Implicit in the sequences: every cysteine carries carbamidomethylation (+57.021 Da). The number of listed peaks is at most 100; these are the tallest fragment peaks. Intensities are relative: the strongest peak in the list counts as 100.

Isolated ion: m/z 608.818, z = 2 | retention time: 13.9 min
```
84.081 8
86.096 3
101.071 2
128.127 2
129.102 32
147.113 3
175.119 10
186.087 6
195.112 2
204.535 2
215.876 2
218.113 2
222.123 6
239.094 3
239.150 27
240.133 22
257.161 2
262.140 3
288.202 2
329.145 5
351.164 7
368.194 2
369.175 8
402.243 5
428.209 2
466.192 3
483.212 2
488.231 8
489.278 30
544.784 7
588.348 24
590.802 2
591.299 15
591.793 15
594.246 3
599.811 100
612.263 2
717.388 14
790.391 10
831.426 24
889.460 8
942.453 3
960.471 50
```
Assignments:
175.119  y1
288.202  y2
402.243  y3
489.278  y4
588.348  y5
717.388  y6
831.426  y7
960.471  y8
544.784  y9 2+
257.161  b2
942.453  y8-H2O
239.150  b2-H2O
240.133  b2-NH3
368.194  b3-H2O
369.175  b3-NH3
483.212  b4-NH3
612.263  b5-NH3
101.071  a1
599.811  precursor-H2O 2+
84.081  immonium K-NH3
86.096  immonium L/I
Peptide call: QKENEVSNLR
Confidence in the match: 0.99
Modified residues: none
Molecular formula: C49H85N17O19
Calculated monoisotopic mass: 1215.6208 Da
Bond coverage: 9 of 9
Precursor neutral mass: 1215.621 Da

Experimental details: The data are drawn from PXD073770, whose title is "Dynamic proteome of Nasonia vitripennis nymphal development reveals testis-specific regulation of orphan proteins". The biological material was derived from Nasonia vitripennis. Enzymatic digestion was performed using trypsin. MS used: Q Exactive HF.